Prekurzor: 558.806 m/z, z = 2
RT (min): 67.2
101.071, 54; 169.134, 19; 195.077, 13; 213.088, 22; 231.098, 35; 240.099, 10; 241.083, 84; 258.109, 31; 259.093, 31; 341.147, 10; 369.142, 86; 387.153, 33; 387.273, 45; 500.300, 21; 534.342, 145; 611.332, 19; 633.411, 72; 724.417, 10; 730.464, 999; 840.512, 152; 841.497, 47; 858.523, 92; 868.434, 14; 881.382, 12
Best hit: EEQPVFRLV
How sure: 99%
Calculated mass: 1115.5975 Da; Precursor neutral mass: 1115.597 Da; Residues whose order the peaks leave open: R7-V9
Interpreted peaks:
y6: 730.464
y4: 534.342
y7: 858.523
b3-18: 369.142
b2-18: 241.083
y5: 633.411
imm Q: 101.071
y7-17: 841.497
y3: 387.273
a2: 231.098
b3: 387.153
int. EQ: 258.109
b2: 259.093
int. PVFR: 500.300
b7-18: 868.434
int. EQ-18: 240.099

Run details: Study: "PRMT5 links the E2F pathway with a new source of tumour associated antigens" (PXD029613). Taxon: Homo sapiens. HLA class I complexes immunoprecipitated with W6/32 antibody, eluted with acetic acid, peptides separated on ProSwift RP-1S into two pooled fractions (even/odd), label-free, Orbitrap Fusion Lumos. Experimental condition: strain: HCT116; material: colon cancer cells. Data were acquired on peptides that had not been treated with a protease. Data acquired on Orbitrap Fusion Lumos.